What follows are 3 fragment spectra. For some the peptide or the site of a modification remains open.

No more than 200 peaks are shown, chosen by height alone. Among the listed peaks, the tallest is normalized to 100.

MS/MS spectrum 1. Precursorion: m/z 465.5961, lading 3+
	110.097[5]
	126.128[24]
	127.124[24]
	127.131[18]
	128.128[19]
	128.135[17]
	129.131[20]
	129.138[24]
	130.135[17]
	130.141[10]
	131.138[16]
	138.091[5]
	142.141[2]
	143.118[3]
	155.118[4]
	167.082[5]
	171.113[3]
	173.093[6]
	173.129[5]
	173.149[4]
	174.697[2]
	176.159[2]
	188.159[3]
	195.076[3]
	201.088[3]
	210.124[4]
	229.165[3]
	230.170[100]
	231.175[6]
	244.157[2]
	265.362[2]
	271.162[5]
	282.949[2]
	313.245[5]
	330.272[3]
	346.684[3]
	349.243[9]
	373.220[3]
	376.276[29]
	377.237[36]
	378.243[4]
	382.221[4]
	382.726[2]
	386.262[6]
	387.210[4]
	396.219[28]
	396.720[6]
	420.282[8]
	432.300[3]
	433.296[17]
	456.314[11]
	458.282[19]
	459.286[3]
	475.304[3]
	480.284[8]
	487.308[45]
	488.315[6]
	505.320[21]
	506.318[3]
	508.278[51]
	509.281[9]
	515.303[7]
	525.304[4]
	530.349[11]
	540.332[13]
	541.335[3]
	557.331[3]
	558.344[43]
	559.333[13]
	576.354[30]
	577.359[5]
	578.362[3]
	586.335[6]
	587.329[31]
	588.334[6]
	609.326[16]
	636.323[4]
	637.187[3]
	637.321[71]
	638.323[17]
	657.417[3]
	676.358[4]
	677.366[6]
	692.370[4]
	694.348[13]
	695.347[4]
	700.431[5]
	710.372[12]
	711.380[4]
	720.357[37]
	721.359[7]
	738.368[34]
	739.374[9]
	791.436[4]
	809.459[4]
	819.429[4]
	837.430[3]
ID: [TMT6plex]-FMETVAE[Dehydrated]K[TMT6plex] - 90%
Monoisotopic mass: 1393.7681 Da
Explained intensity: 67%
Neutral mass: 1393.766 Da
Order taken from the database: none
Annotation: 126.13 reporter ion | 127.12 reporter ion | 127.13 reporter ion | 128.13 reporter ion | 128.14 reporter ion | 129.13 reporter ion | 129.14 reporter ion | 130.14 reporter ion | 130.14 reporter ion | 131.14 reporter ion | 143.12 internal VA-CO | 171.11 internal VA | 230.17 tag ion | 231.18 tag ion isotope | 244.16 y2^2+ | 271.16 y3-NH3^2+ | 349.24 a1 | 376.28 y1 | 377.24 b1 | 378.24 b1 isotope | 480.28 a2 | 487.31 y2 | 488.32 y2 isotope | 508.28 b2 | 509.28 b2 isotope | 540.33 y3-H2O | 541.34 y3-H2O isotope | 558.34 y3 | 609.33 a3 | 637.32 b3 | 638.32 b3 isotope | 657.42 y4 | 710.37 a4 | 711.38 a4 isotope | 720.36 b4-H2O | 721.36 b4-H2O isotope | 738.37 b4 | 739.37 b4 isotope | 819.43 b5-H2O | 837.43 b5

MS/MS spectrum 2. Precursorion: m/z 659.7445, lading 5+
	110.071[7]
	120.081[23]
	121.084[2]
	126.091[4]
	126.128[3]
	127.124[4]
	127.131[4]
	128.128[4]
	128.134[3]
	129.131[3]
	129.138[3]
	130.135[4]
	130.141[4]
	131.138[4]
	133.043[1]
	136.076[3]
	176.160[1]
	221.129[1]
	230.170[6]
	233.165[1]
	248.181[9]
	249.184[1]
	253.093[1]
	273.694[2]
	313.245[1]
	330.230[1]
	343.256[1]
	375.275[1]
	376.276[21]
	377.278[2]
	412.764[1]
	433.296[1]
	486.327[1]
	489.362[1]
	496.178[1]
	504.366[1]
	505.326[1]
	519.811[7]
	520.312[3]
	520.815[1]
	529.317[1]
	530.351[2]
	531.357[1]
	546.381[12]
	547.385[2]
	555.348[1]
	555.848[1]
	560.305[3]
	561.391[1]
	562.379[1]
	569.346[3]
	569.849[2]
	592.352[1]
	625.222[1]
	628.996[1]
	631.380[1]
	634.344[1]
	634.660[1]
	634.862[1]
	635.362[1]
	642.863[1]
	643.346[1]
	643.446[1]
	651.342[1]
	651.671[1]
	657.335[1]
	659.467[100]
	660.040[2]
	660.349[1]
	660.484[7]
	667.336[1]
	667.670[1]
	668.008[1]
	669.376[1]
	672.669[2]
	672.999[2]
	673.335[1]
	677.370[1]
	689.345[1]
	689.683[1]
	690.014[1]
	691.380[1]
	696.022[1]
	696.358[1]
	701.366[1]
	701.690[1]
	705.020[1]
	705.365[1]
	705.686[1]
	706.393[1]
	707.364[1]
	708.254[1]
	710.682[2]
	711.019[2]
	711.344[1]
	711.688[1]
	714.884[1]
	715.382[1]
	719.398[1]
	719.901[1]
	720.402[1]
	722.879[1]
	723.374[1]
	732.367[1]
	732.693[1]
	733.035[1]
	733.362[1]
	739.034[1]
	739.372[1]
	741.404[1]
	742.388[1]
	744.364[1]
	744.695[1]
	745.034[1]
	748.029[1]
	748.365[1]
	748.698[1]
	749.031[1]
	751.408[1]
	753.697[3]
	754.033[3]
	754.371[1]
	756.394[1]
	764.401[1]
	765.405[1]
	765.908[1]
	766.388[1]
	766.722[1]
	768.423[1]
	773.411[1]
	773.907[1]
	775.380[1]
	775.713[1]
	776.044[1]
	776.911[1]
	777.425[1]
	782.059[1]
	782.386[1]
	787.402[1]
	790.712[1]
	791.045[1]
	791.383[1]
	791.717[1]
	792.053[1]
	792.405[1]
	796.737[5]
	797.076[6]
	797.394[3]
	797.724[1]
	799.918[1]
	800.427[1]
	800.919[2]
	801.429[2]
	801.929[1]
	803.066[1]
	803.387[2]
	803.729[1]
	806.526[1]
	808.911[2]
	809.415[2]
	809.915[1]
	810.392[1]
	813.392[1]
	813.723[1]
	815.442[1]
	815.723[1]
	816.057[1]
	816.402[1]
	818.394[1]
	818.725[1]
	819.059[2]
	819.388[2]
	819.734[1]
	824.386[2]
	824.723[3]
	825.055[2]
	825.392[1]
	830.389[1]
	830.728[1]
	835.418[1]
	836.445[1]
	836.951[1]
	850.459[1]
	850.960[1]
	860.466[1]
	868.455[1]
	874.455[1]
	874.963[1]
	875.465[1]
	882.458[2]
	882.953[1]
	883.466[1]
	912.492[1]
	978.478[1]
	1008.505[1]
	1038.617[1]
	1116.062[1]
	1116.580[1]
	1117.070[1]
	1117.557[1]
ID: [TMT6plex]-LVRPEVDVM[Oxidation]C[Carbamidomethyl]TAFHDNEETFLK[Acetyl]K[TMT6plex] - 70%; [TMT6plex]-LVRPEVDVMC[Carbamidomethyl]TAFH[Oxidation]DNEETFLK[Acetyl]K[TMT6plex] - 20%
Same sequence; the site is what is uncertain.
Neutral mass: 3293.686 Da
Annotation (first sequence): 110.07 immonium H | 120.08 immonium F | 121.08 immonium F isotope | 126.09 immonium K(ac)-NH3 | 126.13 reporter ion | 127.12 reporter ion | 127.13 reporter ion | 128.13 reporter ion | 128.13 reporter ion | 129.13 reporter ion | 129.14 reporter ion | 130.14 reporter ion | 130.14 reporter ion | 131.14 reporter ion | 133.04 immonium C(cam) | 230.17 tag ion | 253.09 internal HD | 273.69 y2^2+ | 343.26 b1 | 376.28 y1 | 377.28 y1 isotope | 412.76 b5^2+ | 496.18 internal HDNE | 519.81 b7^2+ | 520.31 b7^2+ isotope | 520.82 b7^2+ 2nd isotope | 546.38 y2 | 547.39 y2 isotope | 569.35 b8^2+ | 569.85 b8^2+ isotope | 634.34 b9-NH3^2+ | 642.86 b9^2+ | 672.67 b15^3+ | 673.00 b15^3+ isotope | 673.34 b15^3+ 2nd isotope | 710.68 b16^3+ | 711.02 b16^3+ isotope | 722.88 b10^2+ | 723.37 b10^2+ isotope | 753.70 b17^3+ | 754.03 b17^3+ isotope | 754.37 b17^3+ 2nd isotope | 764.40 b11-H2O^2+ | 773.41 b11^2+ | 773.91 b11^2+ isotope | 799.92 b12-H2O^2+ | 800.43 b12-H2O^2+ isotope | 806.53 y4 | 808.91 b12^2+ | 809.42 b12^2+ isotope | 809.92 b12^2+ 2nd isotope | 830.39 b19^3+ | 830.73 b19^3+ isotope | 882.46 b13^2+ | 882.95 b13^2+ isotope | 1008.51 b15^2+ | 1038.62 b7

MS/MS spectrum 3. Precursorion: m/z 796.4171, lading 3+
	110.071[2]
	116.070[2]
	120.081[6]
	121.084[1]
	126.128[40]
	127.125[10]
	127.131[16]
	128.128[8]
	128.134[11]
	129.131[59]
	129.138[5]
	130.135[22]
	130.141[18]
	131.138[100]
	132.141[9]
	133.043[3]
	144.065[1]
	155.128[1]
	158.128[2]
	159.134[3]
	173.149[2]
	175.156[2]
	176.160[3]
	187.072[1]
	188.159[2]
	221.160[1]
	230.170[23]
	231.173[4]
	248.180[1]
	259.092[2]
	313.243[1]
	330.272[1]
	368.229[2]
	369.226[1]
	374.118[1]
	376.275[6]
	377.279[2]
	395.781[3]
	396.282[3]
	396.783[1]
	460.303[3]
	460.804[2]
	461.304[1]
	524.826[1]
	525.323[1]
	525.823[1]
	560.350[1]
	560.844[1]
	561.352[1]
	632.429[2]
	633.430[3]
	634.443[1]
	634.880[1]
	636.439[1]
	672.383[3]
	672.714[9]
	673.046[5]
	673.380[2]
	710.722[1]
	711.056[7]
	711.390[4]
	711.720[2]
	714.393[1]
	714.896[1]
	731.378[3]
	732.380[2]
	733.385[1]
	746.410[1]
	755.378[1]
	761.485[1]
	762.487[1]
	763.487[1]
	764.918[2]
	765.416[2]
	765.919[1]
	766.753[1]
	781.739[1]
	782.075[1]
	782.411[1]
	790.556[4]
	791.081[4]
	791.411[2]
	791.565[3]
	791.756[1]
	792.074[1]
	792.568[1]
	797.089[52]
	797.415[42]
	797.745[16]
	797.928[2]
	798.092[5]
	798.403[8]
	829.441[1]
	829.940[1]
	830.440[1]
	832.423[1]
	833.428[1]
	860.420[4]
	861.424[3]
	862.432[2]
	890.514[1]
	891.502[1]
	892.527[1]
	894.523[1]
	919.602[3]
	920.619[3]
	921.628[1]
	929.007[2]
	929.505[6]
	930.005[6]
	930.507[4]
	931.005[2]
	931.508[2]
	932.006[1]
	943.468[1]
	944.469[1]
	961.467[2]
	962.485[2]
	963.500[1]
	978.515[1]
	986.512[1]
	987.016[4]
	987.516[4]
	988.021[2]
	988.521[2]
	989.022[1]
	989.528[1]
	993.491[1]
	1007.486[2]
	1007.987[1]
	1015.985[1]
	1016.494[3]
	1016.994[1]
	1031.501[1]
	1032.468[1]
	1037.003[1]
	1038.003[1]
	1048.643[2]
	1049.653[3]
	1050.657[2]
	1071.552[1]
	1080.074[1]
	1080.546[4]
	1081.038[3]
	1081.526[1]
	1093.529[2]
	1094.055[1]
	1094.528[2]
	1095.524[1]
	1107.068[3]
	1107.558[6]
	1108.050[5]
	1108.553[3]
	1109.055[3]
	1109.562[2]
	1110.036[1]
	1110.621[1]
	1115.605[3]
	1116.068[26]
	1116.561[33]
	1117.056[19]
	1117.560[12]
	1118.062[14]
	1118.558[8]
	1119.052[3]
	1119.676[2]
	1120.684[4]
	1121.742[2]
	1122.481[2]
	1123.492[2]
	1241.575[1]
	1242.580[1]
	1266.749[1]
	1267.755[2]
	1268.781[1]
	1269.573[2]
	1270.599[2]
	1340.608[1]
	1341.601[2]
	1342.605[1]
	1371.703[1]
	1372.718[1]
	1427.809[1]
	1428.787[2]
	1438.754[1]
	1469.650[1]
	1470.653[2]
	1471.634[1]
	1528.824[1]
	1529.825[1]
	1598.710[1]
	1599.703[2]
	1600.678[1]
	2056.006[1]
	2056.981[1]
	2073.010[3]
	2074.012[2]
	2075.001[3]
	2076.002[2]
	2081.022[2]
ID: [TMT6plex]-ADDK[Lactyl]ETC[Carbamidomethyl]FAEEGK[TMT6plex]K[TMT6plex] - 75%
Neutral mass: 2386.229 Da
Annotation: 120.08 immonium F | 121.08 immonium F isotope | 126.13 reporter ion | 127.13 reporter ion | 127.13 reporter ion | 128.13 reporter ion | 128.13 reporter ion | 129.13 reporter ion | 129.14 reporter ion | 130.14 reporter ion | 130.14 reporter ion | 131.14 reporter ion | 132.14 reporter ion isotope | 133.04 immonium C(cam) | 230.17 tag ion | 231.17 tag ion isotope | 376.28 y1 | 377.28 y1 isotope | 395.78 y3^2+ | 396.28 y3^2+ isotope | 396.78 y3^2+ 2nd isotope | 460.30 y4^2+ | 460.80 y4^2+ isotope | 461.30 y4^2+ 2nd isotope | 524.83 y5^2+ | 525.32 y5^2+ isotope | 525.82 y5^2+ 2nd isotope | 560.35 y6^2+ | 731.38 b4 | 732.38 b4 isotope | 733.39 b4 2nd isotope | 790.56 y3 | 791.57 y3 isotope | 792.57 y3 2nd isotope | 832.42 a5 | 833.43 a5 isotope | 860.42 b5 | 861.42 b5 isotope | 862.43 b5 2nd isotope | 919.60 y4 | 929.01 y11^2+ | 943.47 b6-H2O | 961.47 b6 | 986.51 y12^2+ | 1048.64 y5 | 1049.65 y5 isotope | 1050.66 y5 2nd isotope | 1119.68 y6 | 1266.75 y7

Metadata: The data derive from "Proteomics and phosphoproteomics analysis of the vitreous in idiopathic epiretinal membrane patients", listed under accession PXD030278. Sample organism: Homo sapiens. Sample conditions: material: vitreous humor. Digestion was done with trypsin. The instrument was Orbitrap Exploris 480, and the fragmentation method was HCD.